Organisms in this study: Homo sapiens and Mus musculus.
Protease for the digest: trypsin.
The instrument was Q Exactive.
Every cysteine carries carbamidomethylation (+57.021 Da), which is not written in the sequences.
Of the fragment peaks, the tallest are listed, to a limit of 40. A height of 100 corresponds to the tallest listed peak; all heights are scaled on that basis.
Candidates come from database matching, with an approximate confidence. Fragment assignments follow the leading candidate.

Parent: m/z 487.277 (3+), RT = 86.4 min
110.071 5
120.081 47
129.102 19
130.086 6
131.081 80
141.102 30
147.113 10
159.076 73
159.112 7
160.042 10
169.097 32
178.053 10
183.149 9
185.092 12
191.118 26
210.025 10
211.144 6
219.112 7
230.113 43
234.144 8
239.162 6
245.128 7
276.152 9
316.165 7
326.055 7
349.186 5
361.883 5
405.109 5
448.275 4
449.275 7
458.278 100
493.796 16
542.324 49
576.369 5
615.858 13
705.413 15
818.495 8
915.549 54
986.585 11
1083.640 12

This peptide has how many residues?
Peptide length = 14 residues.

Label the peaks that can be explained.
y1 +K: 147.113
y2 +S: 234.144
y4 +TI: 448.275
y5 +K: 576.369
y6 +E: 705.413
y7 +I: 818.495
y8 +P: 915.549
y8(2+): 458.278
y9 +A: 986.585
y9(2+): 493.796
y10 +P: 1083.640
y10(2+): 542.324
y11(2+) +F: 615.858
b2 +SA: 159.076
b3 +A: 230.113
y1-18: 129.102
y1-17: 130.086
y8-18(2+): 449.275
a2: 131.081
internal PA-28: 141.102
internal PA: 169.097
internal PI-28: 183.149
internal AF-28: 191.118
internal PI: 211.144
internal AF: 219.112
internal FP: 245.128
internal AFP: 316.165
immonium F: 120.081

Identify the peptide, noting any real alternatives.
SAAFPAPIEKTISK [99%]

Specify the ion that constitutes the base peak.
Ion y8(2+) is the peak at m/z 458.278: the last 8 residues (PIEKTISK), charge 2+.

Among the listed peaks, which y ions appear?
y1, y2, y4, y5, y6, y7, y8, y9, y10 and y11.

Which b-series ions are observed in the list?
b2 and b3.

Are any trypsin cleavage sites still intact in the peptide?
Cleavage did not occur after K10; the total is 1.